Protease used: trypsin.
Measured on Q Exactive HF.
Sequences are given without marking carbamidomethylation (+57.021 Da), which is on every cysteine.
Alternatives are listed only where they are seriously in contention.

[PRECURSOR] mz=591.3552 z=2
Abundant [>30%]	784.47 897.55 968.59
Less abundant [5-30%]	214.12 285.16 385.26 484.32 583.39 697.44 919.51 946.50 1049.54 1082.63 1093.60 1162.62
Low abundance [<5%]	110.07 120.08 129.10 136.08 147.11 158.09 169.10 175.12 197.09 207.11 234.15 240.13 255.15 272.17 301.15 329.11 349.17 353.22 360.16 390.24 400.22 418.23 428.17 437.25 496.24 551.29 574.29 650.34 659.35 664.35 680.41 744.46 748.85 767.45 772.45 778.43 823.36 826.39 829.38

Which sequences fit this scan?
VNALSNVVLPR (confidence 0.99)

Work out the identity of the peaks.
175.12 -> y1, 272.17 -> y2, 385.26 -> y3, 484.32 -> y4, 583.39 -> y5, 697.44 -> y6, 784.47 -> y7, 897.55 -> y8, 968.59 -> y9, 1082.63 -> y10, 214.12 -> b2, 285.16 -> b3, 158.09 -> y1-NH3, 255.15 -> y2-NH3, 680.41 -> y6-NH3, 767.45 -> y7-NH3, 197.09 -> b2-NH3, 301.15 -> int. SNV, 400.22 -> int. SNVV

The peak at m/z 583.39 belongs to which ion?
Assignment for m/z 583.39: y5, i.e. the last 5 residues (VVLPR), charge 1+.

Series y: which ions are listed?
y1, y2, y3, y4, y5, y6, y7, y8, y9 and y10.